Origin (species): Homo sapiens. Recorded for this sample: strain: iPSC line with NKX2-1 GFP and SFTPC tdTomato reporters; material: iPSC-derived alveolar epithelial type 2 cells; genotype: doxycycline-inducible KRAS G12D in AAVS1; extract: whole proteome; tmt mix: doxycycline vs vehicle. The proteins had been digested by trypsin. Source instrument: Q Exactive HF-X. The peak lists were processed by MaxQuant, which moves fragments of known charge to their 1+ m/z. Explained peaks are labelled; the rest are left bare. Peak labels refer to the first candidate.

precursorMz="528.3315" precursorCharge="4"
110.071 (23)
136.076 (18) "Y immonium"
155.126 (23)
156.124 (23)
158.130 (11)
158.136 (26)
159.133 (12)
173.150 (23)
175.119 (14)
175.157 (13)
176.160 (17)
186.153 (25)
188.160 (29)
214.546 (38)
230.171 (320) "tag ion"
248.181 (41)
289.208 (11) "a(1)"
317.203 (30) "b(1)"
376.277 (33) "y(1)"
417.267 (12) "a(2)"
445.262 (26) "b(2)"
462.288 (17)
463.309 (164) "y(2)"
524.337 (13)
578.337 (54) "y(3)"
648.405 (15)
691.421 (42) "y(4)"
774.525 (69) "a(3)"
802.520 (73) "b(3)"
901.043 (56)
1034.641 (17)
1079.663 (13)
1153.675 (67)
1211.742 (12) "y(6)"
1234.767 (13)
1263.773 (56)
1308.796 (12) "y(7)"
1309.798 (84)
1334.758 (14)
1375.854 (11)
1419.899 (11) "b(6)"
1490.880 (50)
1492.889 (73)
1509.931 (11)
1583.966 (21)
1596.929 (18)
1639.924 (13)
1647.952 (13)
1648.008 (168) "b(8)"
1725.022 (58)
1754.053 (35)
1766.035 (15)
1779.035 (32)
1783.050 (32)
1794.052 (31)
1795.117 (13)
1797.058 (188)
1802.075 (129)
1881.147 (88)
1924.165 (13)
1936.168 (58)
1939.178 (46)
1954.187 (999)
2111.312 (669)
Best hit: [TMT6plex]-SQK[TMT6plex]PYK[TMT6plex]IDSK[TMT6plex]
Confidence: 99%
Precursor error: -0.0 ppm | Explained intensity: 24% | Backbone bonds with an ion: 8 of 9 | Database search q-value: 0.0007 | Protein match: Inactive tyrosine-protein kinase transmembrane receptor ROR1 (ROR1, Q01973) | Residues: 906-915 | Observed mass: 2109.297 Da